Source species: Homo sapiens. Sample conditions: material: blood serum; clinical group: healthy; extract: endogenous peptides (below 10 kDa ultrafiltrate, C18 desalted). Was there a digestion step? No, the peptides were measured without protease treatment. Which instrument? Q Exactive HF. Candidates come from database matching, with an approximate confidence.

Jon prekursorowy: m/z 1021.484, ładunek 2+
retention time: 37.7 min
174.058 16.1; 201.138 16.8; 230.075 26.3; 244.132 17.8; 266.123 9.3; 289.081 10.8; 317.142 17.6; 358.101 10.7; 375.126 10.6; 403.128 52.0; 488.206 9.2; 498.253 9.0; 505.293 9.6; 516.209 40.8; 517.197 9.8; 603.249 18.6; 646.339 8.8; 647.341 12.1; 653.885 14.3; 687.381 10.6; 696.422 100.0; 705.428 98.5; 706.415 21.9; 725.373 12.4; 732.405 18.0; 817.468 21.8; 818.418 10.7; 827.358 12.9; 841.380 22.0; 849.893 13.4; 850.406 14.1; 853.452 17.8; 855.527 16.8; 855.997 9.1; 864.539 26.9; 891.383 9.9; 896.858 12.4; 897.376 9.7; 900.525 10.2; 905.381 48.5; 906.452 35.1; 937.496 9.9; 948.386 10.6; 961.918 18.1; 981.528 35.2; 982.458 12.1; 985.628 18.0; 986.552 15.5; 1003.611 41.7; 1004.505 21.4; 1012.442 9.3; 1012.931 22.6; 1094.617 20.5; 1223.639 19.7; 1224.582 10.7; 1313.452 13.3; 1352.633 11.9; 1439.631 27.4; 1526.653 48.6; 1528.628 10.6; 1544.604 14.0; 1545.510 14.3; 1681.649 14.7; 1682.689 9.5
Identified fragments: {"853.452": "y7", "981.528": "y8 +Q", "1094.617": "y9 +I", "1223.639": "y10 +E", "174.058": "b1 +[+42.0106]-M", "289.081": "b2 +D", "403.128": "b3 +N", "516.209": "b4 +L", "603.249": "b5 +S", "841.380": "b14²⁺", "375.126": "a3"}
Candidate: [+42.0106]-MDNLSSEEIQQRAHQIT
Estimated confidence: 0.99
Other possibilities: none
Elemental formula: C83H136N26O32S
Calculated mass: 2040.9535 Da
Share of listed intensity explained: 20%
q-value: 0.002
Organism: Homo sapiens